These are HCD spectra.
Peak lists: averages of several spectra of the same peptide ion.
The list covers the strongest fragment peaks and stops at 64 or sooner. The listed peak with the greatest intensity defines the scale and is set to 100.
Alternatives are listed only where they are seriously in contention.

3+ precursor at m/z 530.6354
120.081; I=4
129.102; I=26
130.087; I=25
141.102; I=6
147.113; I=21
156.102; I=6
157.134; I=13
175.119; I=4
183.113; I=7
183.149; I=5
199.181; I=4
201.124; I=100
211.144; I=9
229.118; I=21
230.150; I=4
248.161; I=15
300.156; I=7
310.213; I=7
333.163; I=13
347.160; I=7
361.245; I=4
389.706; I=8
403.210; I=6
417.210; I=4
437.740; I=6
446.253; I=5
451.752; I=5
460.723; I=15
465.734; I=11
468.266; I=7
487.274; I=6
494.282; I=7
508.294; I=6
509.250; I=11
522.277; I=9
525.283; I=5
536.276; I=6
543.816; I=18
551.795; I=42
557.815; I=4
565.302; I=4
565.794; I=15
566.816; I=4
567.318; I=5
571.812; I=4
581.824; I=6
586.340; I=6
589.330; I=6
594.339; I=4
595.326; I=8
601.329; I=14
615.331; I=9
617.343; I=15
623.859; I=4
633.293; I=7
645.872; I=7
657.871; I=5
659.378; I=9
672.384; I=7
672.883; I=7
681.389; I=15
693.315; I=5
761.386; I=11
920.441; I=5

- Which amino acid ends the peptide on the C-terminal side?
  Lysine (K).

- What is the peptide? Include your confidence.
    DLALIEINPLVITK with a potassium ion in place of a proton (+37.956 Da) (unlocalised) - very strong, 99%

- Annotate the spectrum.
  129.102 = y1-18 | 130.087 = y1-17 | 147.113 = y1 | 201.124 = a2 | 229.118 = b2 | 230.150 = y2-18 | 248.161 = y2 | 300.156 = b3 | 310.213 = int PLV | 361.245 = y3 | 589.330 = y10^2+ | 645.872 = y11^2+ | 672.384 = y12-18^2+ | 672.883 = y12-17^2+ | 681.389 = y12^2+ | 693.315 = b6 | 920.441 = b8

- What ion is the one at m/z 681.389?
  m/z 681.389, ion y12^2+, the last 12 residues (ALIEINPLVITK), charge 2+.